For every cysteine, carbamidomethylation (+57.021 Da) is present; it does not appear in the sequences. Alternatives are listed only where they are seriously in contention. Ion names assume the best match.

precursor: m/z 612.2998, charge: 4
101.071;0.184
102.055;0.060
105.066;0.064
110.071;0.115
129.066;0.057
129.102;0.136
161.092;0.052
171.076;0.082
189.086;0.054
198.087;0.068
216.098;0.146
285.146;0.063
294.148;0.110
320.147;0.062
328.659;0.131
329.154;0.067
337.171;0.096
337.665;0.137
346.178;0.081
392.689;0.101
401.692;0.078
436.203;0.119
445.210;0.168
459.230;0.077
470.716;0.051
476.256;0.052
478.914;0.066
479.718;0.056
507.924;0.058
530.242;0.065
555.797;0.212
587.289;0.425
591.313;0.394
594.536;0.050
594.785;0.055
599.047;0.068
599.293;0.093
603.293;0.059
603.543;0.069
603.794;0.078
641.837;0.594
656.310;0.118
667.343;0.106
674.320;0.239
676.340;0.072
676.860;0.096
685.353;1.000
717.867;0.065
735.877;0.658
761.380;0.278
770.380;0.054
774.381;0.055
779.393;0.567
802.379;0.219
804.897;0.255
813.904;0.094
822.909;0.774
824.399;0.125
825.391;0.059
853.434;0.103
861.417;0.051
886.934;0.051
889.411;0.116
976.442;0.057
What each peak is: [(101.07, "imm. Q"), (129.07, "internal-AG"), (161.09, "internal-ST-CO"), (171.08, "internal-ST-H2O"), (189.09, "internal-ST"), (198.09, "internal-SQ-H2O"), (216.10, "internal-SQ"), (285.15, "b(6)-H2O++"), (294.15, "b(6)++"), (328.66, "b(7)-H2O++"), (329.15, "b(7)-NH3++"), (337.67, "b(7)++"), (392.69, "b(8)-H2O++"), (401.69, "b(8)++"), (436.20, "b(9)-H2O++"), (445.21, "b(9)++"), (459.23, "b(5)"), (479.72, "b(10)-H2O++"), (530.24, "b(11)-H2O++"), (555.80, "y(11)++"), (587.29, "b(6)"), (591.31, "y(12)++"), (641.84, "y(13)++"), (656.31, "b(7)-H2O"), (674.32, "b(7)"), (685.35, "y(14)++"), (735.88, "y(15)++"), (770.38, "y(16)-H2O++"), (774.38, "a(8)"), (779.39, "y(16)++"), (802.38, "b(8)"), (813.90, "y(17)-H2O++"), (822.91, "y(17)++"), (853.43, "y(9)"), (861.42, "a(9)"), (886.93, "y(18)++"), (889.41, "b(9)"), (976.44, "b(10)")]
Peptide call: ARGSSQSQSSTSTATRPGPAGMAPR
Reliability: probable, 90%
PTMs: none | Elemental formula: C96H164N36O37S | Calculated monoisotopic mass: 2445.1779 Da | Intensity explained: 76% | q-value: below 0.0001 | Stretches of unproven order: A1-S5, T15-R16, P17-R25

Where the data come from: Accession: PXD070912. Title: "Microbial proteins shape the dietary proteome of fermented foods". Sample details: material: tempeh; extract: SDS lysate, S-Trap tryptic peptides. Digestion protease: trypsin. Instrument: Orbitrap Exploris 480; fragmentation: HCD.